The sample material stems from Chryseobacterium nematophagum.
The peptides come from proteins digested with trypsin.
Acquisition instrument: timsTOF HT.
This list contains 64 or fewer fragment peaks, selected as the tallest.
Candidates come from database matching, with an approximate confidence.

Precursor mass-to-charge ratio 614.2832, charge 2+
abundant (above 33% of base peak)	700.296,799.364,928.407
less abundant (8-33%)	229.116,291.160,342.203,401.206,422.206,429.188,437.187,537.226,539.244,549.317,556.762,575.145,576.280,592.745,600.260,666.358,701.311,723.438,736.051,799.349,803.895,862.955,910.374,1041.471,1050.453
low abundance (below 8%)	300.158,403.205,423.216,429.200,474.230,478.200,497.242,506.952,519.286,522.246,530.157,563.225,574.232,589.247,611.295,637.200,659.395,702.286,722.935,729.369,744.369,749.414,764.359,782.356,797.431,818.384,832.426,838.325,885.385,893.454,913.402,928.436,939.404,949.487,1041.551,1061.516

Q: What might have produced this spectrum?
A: ADIEVYDMSGK
Match confidence: very high, 99%

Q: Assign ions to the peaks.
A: 300.158 [b3], 342.203 [int IEV], 422.206 [y4], 429.200 [b4], 537.226 [y5], 700.296 [y6], 799.364 [y7], 928.407 [y8], 1041.471 [y9]

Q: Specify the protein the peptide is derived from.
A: T9SS C-terminal target domain-containing protein (D1631_00675, A0A3M7TED3), residues 601 to 611 (shared; other genes: 1).